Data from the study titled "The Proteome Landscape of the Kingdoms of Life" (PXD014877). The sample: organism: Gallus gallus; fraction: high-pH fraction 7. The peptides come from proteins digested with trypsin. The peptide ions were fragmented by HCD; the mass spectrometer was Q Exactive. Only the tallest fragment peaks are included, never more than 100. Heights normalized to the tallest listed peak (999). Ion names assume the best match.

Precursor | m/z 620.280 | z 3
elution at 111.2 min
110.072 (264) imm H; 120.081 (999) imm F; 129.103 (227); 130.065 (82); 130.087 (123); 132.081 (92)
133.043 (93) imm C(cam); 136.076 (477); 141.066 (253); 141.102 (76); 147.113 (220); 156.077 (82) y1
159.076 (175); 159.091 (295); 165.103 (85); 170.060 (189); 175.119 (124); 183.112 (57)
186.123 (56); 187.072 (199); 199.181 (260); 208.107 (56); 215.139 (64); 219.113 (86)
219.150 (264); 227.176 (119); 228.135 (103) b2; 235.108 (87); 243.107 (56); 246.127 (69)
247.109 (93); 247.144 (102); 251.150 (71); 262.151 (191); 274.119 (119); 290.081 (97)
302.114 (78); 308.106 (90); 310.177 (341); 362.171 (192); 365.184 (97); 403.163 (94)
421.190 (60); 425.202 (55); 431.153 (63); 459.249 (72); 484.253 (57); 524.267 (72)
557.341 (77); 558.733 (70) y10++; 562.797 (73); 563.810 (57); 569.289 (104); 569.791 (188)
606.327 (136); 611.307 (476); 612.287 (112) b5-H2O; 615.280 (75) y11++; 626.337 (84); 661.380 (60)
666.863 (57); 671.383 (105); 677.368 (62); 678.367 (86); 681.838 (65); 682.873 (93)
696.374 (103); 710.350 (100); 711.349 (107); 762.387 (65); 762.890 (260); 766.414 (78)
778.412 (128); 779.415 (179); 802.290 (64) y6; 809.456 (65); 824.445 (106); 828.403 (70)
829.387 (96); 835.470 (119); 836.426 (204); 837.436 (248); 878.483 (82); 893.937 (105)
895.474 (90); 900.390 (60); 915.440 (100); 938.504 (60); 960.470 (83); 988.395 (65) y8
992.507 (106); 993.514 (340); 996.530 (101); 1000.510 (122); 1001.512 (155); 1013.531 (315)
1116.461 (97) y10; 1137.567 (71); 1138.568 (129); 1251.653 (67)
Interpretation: INC[Carbamidomethyl]EIIGASVDSHFC[Carbamidomethyl]H
ID confidence: 0.55
Not ruled out: something unlisted (prob. 0.45)